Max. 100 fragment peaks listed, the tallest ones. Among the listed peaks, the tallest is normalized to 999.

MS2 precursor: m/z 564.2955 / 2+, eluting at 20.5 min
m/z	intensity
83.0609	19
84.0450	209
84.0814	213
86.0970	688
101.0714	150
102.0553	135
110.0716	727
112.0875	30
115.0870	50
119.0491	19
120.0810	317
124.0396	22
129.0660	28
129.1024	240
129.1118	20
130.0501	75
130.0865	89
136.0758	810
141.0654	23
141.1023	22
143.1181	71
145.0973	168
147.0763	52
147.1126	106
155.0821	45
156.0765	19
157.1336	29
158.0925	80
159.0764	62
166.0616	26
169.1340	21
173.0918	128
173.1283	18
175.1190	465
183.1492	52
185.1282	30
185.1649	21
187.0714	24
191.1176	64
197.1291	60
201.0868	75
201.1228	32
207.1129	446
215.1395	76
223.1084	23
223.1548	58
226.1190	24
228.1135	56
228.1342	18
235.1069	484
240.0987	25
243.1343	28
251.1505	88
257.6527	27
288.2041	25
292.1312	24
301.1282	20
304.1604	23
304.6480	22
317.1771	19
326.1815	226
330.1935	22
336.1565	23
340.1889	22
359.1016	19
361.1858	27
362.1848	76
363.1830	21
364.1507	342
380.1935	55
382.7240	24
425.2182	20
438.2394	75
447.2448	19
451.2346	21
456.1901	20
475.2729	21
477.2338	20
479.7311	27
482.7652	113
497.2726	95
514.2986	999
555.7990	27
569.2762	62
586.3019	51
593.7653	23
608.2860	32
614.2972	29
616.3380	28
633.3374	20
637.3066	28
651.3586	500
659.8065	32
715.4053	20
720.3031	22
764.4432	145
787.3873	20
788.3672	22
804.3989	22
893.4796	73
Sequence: YAEIHPLER, 0.99
Molecular formula: C51H78N14O15; Monoisotopic mass: 1126.5771 Da; Share of listed intensity explained: 72%; Protein: ParA family protein (A8D33_23720, A0A3V7DK01); Protein's organism: Salmonella enterica
Peak assignments:
* 175.1190 = y1
* 304.1604 = y2
* 514.2986 = y4
* 257.6527 = y4^2+
* 651.3586 = y5
* 326.1815 = y5^2+
* 764.4432 = y6
* 382.7240 = y6^2+
* 893.4796 = y7
* 447.2448 = y7^2+
* 482.7652 = y8^2+
* 235.1069 = b2
* 364.1507 = b3
* 477.2338 = b4
* 614.2972 = b5
* 158.0925 = y1-17
* 497.2726 = y4-17
* 317.1771 = y5-18^2+
* 438.2394 = y7-18^2+
* 207.1129 = a2
* 336.1565 = a3
* 586.3019 = a5
* 173.0918 = int(AE-28)
* 201.0868 = int(AE)
* 215.1395 = int(EI-28)
* 223.1548 = int(IH-28)
* 243.1343 = int(EI)
* 251.1505 = int(IH)
* 340.1889 = int(PLE)
* 362.1848 = int(EIH-18)
* 380.1935 = int(EIH)
* 84.0450 = imm(E-18)
* 86.0970 = imm(L/I)
* 102.0553 = imm(E)
* 110.0716 = imm(H)
* 112.0875 = imm(R-17)
* 129.1118 = imm(R)
* 136.0758 = imm(Y)

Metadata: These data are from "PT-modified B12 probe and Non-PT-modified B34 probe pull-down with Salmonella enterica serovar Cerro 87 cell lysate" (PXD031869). Organism of origin: Salmonella enterica subsp. enterica serovar Cerro. Pull-down of proteins from Salmonella enterica serovar Cerro 87 lysate using biotinylated DNA probes with or without phosphorothioate (PT) modification. The design compares proteins bound to the PT-modified probe (B12) with those bound to the non-PT probe (B34), which has the same sequence. The sample: strain: Cerro 87; material: cell lysate pull-down; medium: LB; treatment: PT-modified DNA probe B12 pull-down. Proteolysis was carried out with trypsin. MS instrument: Q Exactive.